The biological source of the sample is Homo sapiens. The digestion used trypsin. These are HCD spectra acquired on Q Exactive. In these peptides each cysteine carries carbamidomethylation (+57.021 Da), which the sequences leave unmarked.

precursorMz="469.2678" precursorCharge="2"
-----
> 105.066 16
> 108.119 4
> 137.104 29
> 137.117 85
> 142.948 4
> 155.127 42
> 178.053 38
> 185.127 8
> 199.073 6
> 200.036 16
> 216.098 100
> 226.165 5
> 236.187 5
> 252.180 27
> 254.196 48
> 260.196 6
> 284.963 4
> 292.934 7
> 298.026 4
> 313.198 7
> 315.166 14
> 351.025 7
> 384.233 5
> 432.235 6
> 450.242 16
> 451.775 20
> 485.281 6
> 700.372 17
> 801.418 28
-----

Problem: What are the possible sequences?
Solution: K(+8)TNTTASAK(+8) (99%)

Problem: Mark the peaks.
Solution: 137.117: y1-H2O; 155.127: y1; 226.165: y2; 313.198: y3; 384.233: y4; 485.281: y5; 700.372: y7; 801.418: y8

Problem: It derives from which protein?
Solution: Treacle protein (TCOF1, Q13428), residues 647 to 655.

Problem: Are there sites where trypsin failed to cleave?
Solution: Missed sites: 0.

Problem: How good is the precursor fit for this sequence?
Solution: -0.1 ppm, based on a calculated m/z of 469.2678.

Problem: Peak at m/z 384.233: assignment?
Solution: At m/z 384.233 the ion is y4, which denotes the last 4 residues (ASAK), charge 1+.